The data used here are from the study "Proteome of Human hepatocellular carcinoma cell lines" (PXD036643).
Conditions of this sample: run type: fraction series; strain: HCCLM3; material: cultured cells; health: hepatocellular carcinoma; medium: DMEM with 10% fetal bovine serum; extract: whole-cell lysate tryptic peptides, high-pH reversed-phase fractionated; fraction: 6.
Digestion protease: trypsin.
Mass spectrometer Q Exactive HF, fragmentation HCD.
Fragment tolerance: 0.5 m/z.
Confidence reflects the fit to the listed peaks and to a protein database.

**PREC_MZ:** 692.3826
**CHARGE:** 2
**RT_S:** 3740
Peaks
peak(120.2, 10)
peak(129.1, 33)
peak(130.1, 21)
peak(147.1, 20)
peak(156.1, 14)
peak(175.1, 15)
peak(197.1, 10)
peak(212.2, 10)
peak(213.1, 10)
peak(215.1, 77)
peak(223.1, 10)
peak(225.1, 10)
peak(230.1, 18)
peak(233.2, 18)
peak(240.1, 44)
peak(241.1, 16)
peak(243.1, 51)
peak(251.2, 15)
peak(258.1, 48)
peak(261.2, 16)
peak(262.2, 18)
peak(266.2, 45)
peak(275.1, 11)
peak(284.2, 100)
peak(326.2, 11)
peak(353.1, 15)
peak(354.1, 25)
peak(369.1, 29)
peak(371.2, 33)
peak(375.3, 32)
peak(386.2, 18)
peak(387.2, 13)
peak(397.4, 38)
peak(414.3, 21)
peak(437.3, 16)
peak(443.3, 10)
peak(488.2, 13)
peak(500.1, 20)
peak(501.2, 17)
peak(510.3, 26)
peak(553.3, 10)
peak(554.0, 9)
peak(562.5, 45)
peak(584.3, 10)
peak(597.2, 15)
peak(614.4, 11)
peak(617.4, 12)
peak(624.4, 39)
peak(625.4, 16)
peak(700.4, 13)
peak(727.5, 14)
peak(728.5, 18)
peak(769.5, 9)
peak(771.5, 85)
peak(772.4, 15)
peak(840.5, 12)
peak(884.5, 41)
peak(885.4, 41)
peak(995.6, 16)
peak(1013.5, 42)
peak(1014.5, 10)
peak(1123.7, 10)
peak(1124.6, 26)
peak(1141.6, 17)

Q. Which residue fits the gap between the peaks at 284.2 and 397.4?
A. The gap is 113.2, which matches leucine or isoleucine (L/I), residue mass 113.1.

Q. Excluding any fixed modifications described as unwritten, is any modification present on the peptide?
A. Modifications to report: none.

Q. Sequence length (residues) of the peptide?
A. It contains 11 residues.

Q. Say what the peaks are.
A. imm. F at 120.2; y(1)-H2O+ at 129.1; y(1)+ at 147.1; a(2)+ at 215.1; b(2)-H2O+ at 225.1; b(2)+ at 243.1; y(2)-H2O+ at 266.2; y(2)+ at 284.2; b(3)-H2O+ at 353.1; b(3)-NH3+ at 354.1; b(3)+ at 371.2; y(6)++ at 386.2; y(3)+ at 397.4; b(4)+ at 500.1; y(4)+ at 510.3; y(5)+ at 624.4; y(5)+ 13C at 625.4; y(6)+ at 771.5; y(6)+ 13C at 772.4; y(7)+ at 884.5; y(8)-H2O+ at 995.6; y(8)+ at 1013.5; y(8)+ 13C at 1014.5; y(9)-NH3+ at 1124.6; y(9)+ at 1141.6

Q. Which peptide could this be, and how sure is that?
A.
  LEQEIFNLLHK (very high, 99%)

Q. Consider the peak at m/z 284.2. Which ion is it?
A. The annotation at m/z 284.2 is y(2)+, which stands for the last 2 residues (HK), charge 1+.

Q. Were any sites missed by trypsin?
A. The peptide contains none.

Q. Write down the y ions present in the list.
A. y1, y2, y3, y4, y5, y6, y7, y8 and y9.